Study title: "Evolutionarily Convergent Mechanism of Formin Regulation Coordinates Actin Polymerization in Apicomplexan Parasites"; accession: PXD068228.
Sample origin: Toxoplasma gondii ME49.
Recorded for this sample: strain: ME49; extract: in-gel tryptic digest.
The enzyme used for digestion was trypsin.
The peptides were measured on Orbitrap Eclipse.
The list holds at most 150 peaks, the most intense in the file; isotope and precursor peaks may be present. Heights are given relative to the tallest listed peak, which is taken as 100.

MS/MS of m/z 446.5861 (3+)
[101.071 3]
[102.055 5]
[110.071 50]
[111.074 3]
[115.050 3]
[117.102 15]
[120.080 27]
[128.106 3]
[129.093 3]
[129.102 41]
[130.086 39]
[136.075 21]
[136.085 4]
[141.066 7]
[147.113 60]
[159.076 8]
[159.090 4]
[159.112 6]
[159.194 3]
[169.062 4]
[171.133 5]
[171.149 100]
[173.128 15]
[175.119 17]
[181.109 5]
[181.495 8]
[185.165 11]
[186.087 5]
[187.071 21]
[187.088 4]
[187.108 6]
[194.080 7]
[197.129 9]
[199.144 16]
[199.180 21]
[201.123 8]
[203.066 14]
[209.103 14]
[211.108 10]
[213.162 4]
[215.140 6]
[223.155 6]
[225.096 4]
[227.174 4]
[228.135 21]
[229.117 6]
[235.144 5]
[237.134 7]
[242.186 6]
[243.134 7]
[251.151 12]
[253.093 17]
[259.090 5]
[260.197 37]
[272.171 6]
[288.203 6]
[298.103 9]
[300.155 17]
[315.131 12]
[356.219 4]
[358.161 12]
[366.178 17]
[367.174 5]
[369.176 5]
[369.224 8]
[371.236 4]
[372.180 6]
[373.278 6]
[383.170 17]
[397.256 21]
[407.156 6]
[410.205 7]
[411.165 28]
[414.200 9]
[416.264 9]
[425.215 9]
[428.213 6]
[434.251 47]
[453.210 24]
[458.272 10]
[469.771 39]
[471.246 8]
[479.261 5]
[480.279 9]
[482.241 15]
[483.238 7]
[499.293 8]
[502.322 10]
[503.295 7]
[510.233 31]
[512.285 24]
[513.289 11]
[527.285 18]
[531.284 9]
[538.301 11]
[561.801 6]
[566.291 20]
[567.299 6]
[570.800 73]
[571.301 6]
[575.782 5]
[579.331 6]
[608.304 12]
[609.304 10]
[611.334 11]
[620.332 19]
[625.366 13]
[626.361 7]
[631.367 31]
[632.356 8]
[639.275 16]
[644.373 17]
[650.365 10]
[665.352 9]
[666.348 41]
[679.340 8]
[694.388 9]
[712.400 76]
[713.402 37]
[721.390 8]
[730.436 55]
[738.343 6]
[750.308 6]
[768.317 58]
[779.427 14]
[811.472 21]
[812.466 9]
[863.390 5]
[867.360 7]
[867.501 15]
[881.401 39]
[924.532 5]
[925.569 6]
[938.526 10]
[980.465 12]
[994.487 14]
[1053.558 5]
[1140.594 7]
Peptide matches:
1. VQGELVSIDHLK | 0.99
Modified residues: none
Calculated monoisotopic mass: 1336.7351 Da
Mass error: +1.0 ppm
Share of listed intensity explained: 30%
Backbone bonds with an ion: 9 of 11
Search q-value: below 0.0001
Species: Toxoplasma gondii
Annotation: 712.40 y6, 147.11 y1, 110.07 immonium H, 129.10 y1-H2O, 130.09 y1-NH3, 713.40 y6 M+1, 260.20 y2, 453.21 int SIDH, 512.29 y4, 397.26 y3, 228.14 b2, 811.47 y7, 527.29 b5, 300.16 int GEL, 366.18 int IDH, 625.37 y5, 315.13 int QGE, 513.29 y4 M+1, 611.33 y11-NH3++, 211.11 b2-NH3, 694.39 y6-H2O, 414.20 b4, 626.36 b6, 428.21 int QGEL, 242.19 y2-H2O, 479.26 int IDHL, 102.06 immonium E, 101.07 immonium Q, 111.07 immonium H M+1
Looks chimeric with: VVSDAHVEELLK, charge 3, m/z 446.91; its peaks: 199.14 b2, 502.32 y4, 609.30 b6, 631.37 y5, 730.44 y6, 867.50 y7, 938.53 y8, 1053.56 y9, 1140.59 y10